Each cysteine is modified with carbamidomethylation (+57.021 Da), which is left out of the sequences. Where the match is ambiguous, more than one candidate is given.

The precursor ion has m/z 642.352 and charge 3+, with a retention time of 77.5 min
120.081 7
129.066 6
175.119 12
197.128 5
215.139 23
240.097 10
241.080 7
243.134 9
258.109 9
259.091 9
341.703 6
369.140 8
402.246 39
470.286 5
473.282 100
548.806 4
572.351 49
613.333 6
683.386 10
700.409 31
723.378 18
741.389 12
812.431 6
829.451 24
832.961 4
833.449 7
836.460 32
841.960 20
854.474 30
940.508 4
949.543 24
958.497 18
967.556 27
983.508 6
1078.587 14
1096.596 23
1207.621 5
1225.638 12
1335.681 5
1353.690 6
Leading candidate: ELGGRLDLLEEQVAGAVR [99%]
Modified residues: none
Calculated mass: 1924.0378 Da
Intensity explained: 94%
Cleavages seen: 10 of 17
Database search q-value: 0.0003
Neutral mass: 1924.034 Da
Residues the ladder does not order: E1-L2, G3-D7, G15-V17
Marked peaks:
mz,ion
129.066,internal-AG
175.119,y1
215.139,a2
240.097,internal-EQ-H2O
241.080,internal-EE-H2O
243.134,b2
258.109,internal-EQ
259.091,internal-EE
402.246,y4
473.282,y5
548.806,b10²⁺
572.351,y6
613.333,b11²⁺
683.386,y7-NH3
700.409,y7
723.378,b7-H2O
741.389,b7
812.431,y8-NH3
829.451,y8
832.961,y16-H2O²⁺
833.449,y16-NH3²⁺
836.460,b8-H2O
841.960,y16²⁺
854.474,b8
949.543,b9-H2O
958.497,y9
967.556,b9
1078.587,b10-H2O
1096.596,b10
1207.621,b11-H2O
1225.638,b11
1335.681,b12-H2O
1353.690,b12

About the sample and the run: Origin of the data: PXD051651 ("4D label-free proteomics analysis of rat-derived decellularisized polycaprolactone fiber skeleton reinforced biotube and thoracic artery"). The sample was prepared from Rattus norvegicus. Experimental condition: material: decellularized polycaprolactone fiber reinforced biotube. The protease used was trypsin. Fragmentation was carried out by HCD, with Orbitrap Fusion as the instrument.